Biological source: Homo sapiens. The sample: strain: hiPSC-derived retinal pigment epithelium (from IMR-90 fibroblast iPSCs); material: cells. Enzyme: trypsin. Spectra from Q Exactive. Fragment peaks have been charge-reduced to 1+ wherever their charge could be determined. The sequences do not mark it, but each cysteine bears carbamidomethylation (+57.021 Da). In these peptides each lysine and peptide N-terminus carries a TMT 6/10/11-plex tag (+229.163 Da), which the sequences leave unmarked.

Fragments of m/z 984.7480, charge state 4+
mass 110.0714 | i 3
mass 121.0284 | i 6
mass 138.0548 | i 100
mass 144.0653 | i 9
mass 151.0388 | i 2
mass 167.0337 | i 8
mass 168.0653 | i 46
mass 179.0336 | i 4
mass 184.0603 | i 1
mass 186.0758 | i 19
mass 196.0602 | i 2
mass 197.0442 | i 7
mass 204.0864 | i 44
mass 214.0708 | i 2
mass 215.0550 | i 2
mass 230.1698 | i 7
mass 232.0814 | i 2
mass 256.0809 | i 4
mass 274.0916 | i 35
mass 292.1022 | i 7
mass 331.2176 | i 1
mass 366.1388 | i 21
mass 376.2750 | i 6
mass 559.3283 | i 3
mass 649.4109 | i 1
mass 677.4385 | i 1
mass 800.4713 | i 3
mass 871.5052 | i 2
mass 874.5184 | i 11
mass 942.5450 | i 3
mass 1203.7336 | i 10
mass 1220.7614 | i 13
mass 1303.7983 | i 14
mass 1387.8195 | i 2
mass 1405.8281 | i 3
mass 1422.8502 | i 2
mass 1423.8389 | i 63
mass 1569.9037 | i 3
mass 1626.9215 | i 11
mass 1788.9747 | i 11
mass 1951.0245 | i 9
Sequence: TIDLGAAAHYTGDKASPDQNASTHT[+79.9663]PQSSVK (very weak, 35%) / TIDLGAAAHYTGDKAS[+79.9663]PDQNASTHTPQSSVK (very weak, 25%) / TIDLGAAAHY[+79.9663]TGDKASPDQNASTHTPQSSVK (very weak, 15%) / TIDLGAAAHYTGDKASPDQNAS[+79.9663]THTPQSSVK (very weak, 5%) / anything else (very weak, 20%)
Neutral mass: 3934.963 Da
Fragment matches under the best match: y6 874.5184, intact tag 230.1698, y1 376.2750, b3 559.3283, b8 942.5450, immonium H 110.0714, b6 800.4713, b7 871.5052, y4 649.4109, b1 331.2176